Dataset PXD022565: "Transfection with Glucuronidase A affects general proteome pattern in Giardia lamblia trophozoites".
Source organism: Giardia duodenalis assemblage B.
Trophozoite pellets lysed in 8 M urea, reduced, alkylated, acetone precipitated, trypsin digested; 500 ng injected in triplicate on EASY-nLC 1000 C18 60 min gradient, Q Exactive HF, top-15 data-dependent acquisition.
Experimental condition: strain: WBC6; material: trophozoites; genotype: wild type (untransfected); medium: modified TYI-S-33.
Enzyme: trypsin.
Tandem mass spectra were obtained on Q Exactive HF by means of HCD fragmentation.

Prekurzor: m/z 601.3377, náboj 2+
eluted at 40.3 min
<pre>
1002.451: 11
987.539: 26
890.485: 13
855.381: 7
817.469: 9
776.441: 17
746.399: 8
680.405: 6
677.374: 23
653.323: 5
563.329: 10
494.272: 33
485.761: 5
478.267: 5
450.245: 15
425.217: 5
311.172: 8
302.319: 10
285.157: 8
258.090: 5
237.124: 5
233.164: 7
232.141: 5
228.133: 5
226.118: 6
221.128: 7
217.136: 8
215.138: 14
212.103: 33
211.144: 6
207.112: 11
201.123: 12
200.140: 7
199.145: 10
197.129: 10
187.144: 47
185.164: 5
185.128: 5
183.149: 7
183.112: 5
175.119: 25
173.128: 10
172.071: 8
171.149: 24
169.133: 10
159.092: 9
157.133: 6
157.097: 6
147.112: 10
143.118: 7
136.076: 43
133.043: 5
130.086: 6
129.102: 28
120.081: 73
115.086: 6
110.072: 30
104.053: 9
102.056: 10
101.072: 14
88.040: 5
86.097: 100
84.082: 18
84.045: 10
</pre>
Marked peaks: 175.119 (y1 +R) | 232.141 (y2 +G) | 450.245 (y4 +AF) | 563.329 (y5 +I) | 677.374 (y6 +N) | 776.441 (y7 +V) | 890.485 (y8 +N) | 987.539 (y9 +P) | 494.272 (y9^2+) | 215.138 (b2 +TL) | 485.761 (y9-NH3^2+) | 197.129 (b2-H2O) | 187.144 (a2) | 157.133 (int. IA-CO) | 183.149 (int. LP-CO) | 185.128 (int. IA) | 200.140 (int. NI-CO) | 211.144 (int. LP) | 212.103 (int. PN) | 228.133 (int. NI) | 311.172 (int. PNV) | 425.217 (int. PNVN) | 86.097 (immonium L/I) | 120.081 (immonium F)
Peptide: TLPNVNIAFGR 99%
Modifications: none | Chemical formula: C54H88N16O15 | Calculated monoisotopic mass: 1200.6615 Da | Precursor error: -0.5 ppm | Share of listed intensity explained: 54% | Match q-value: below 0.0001 | Protein match: Uncharacterized protein (QR46_3045, A0A132NSA9) | Protein positions: 539-549 | Organism: Giardia duodenalis